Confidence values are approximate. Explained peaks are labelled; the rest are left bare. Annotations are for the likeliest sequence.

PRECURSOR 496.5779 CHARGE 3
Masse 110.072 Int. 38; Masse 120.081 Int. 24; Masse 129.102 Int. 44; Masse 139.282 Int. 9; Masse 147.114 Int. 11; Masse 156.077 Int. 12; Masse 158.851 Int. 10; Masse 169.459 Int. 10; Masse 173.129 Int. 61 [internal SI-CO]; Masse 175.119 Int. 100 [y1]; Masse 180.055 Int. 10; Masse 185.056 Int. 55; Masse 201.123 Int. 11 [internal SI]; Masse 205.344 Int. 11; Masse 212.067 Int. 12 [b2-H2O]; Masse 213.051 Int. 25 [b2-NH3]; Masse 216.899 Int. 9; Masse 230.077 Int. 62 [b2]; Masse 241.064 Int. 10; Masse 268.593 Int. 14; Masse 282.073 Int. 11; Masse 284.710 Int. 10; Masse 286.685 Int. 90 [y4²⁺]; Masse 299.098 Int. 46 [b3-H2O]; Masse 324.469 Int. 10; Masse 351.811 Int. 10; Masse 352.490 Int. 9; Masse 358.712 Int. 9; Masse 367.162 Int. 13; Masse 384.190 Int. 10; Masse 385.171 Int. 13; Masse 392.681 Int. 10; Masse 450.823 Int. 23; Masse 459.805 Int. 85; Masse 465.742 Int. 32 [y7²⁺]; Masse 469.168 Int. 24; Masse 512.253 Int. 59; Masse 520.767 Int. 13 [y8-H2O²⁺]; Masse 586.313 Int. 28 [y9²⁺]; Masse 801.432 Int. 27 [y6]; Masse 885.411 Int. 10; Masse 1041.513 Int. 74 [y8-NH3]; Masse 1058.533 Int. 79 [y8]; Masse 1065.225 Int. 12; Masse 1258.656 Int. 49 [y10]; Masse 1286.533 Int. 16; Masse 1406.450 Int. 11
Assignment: DNSIQENDQLRR
Confidence in the match: 99%
Mods: none
Molecular formula: C58H98N22O24
Monoisotopic mass: 1486.7124 Da
Observed mass: 1486.712 Da
Order not fixed by the main ion series: D1-N2, N7-D8, Q9-R11

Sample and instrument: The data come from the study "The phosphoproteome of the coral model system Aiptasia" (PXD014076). The analysed material came from Exaiptasia diaphana. Experimental condition: material: whole anemones; extract: TiO2 phosphopeptide enrichment after high pH fractionation. Digested with trypsin. Fragment m/z values are singly charged equivalents where a charge could be assigned, and as recorded otherwise.